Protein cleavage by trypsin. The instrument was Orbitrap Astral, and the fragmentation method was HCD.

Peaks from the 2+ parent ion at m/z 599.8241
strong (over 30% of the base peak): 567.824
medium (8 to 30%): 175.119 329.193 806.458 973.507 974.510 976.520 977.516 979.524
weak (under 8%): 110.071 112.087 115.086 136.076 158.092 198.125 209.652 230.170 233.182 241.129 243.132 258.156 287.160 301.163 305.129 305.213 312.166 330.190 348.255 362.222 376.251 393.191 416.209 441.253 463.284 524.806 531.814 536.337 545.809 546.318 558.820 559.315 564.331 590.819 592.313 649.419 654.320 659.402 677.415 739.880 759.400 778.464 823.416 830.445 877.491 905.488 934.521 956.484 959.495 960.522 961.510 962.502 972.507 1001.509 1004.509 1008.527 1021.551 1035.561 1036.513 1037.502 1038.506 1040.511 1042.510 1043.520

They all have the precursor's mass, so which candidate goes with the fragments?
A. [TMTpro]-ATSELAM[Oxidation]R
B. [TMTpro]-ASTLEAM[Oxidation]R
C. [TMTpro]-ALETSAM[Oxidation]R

B = [TMTpro]-ASTLEAM[Oxidation]R. Match counts for b and y ions: 6 for A, 8 for B and 5 for C.

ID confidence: firm
Interpreted peaks: 112.087 = immonium R-NH3 | 158.092 = y1-NH3 | 175.119 = y1 | 258.156 = y2-CH4SO | 305.129 = y2-NH3 | 305.213 = whole tag | 329.193 = y3-CH4SO | 348.255 = a1 | 376.251 = b1 | 393.191 = y3 | 463.284 = b2 | 536.337 = a3 | 546.318 = b3-H2O | 564.331 = b3 | 567.824 = parent-CH4SO 2+ | 590.819 = parent-H2O 2+ | 649.419 = a4 | 659.402 = b4-H2O | 677.415 = b4 | 759.400 = y7-CH4SO | 778.464 = a5 | 806.458 = b5 | 877.491 = b6